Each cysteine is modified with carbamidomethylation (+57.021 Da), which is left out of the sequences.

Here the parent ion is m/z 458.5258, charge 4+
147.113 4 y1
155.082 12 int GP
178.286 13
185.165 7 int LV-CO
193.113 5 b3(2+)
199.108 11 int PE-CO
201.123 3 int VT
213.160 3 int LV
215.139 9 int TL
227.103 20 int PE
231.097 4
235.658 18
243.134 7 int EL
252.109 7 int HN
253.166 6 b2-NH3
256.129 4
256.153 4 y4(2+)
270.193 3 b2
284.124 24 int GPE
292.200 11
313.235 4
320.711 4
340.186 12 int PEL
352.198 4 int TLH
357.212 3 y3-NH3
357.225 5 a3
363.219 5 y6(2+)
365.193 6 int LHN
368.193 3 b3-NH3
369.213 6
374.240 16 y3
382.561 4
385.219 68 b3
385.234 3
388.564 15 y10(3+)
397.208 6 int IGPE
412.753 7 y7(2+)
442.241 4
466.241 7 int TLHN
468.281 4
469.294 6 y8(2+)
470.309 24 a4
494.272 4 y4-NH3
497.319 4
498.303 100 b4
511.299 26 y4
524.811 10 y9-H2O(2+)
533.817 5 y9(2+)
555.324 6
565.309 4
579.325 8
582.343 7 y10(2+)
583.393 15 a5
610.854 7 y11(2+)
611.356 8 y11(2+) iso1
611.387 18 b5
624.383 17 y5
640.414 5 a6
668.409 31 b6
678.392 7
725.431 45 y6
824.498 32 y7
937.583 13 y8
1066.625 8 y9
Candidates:
  IRDIIGPELVTLHNLK (very strong, 99%)
Modifications: none
Chemical formula: C83H143N23O23
Precursor mass error: +0.8 ppm
Cleavages seen: 13 of 15
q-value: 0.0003
From protein: Flavodoxin 2 (fldB, P0ABY6)
Protein positions: 21-36
Protein's organism: Escherichia coli

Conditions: Biological source: Escherichia coli. Sample conditions: run type: fraction series; strain: K12; material: affinity pull-down eluate from cell lysate; genotype: SPA-tagged yacL; treatment: anti-FLAG pull-down, bait YacL; extract: sulfo-SDA crosslinked tryptic peptides, peptide size exclusion fraction; fraction: SEC fraction 08. Enzymatic digestion was performed using trypsin. MS/MS acquired on Orbitrap Fusion Lumos.